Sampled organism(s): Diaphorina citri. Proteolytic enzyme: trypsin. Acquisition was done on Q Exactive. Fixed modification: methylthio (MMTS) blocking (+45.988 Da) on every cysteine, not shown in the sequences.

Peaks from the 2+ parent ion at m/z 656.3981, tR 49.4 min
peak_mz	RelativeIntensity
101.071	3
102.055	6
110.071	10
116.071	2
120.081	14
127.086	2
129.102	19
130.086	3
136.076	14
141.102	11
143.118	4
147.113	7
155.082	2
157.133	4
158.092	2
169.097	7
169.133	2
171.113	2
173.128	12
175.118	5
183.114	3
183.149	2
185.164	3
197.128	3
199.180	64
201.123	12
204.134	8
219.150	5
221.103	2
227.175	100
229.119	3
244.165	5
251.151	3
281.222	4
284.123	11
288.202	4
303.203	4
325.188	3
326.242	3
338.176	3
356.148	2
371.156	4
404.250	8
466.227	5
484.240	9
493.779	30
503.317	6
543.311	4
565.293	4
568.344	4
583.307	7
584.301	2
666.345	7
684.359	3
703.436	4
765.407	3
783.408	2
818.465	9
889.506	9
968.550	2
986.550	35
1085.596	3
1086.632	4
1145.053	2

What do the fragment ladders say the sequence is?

The precursor at m/z 656.3981 with charge 2+ has a neutral mass of 1310.782 Da.

y ions, from the C-terminus, starting at water plus a proton (19.018):
y1 147.113: +128.095 = K
y2 204.134: +57.021 = G
y3 303.203: +99.069 = V
y4 404.250: +101.047 = T
y5 503.317: +99.067 = V
y7 703.436: +200.119 = possibly L/I + S, or T + V
y8 818.465: +115.029 = D
y9 889.506: +71.041 = A
y10 986.550: +97.044 = P
Last y -> MH+ (whole peptide): 325.24 = an unassigned stretch

The b ions, taken from the N-terminus, build up from a proton (1.007):
b2 227.175: +226.168 = perhaps L/I + L/I
b3 326.242: +99.067 = V

From these steps alone: {226.168}VPAD{200.119}VTVGK.

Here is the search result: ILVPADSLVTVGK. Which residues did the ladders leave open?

226.168: IL, 226.168 by calculation
200.119: SL, 200.116 by calculation
Whole peptide: calculated 1310.781 Da, measured 1310.782.

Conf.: firm, 99%
Assigned peaks:
  147.113 y1
  204.134 y2
  303.203 y3
  404.250 y4
  503.317 y5
  703.436 y7
  818.465 y8
  889.506 y9
  986.550 y10
  493.779 y10++
  543.311 y11++
  227.175 b2
  326.242 b3
  129.102 y1-H2O
  130.086 y1-NH3
  968.550 y10-H2O
  199.180 a2
  141.102 int(PA-CO)
  169.097 int(PA)
  169.133 int(VP-CO)
  173.128 int(SL-CO)
  183.114 int(SL-H2O)
  197.128 int(VP)
  201.123 int(SL)
  284.123 int(PAD)
  371.156 int(PADS)
  484.240 int(PADSL)
  583.307 int(PADSLV)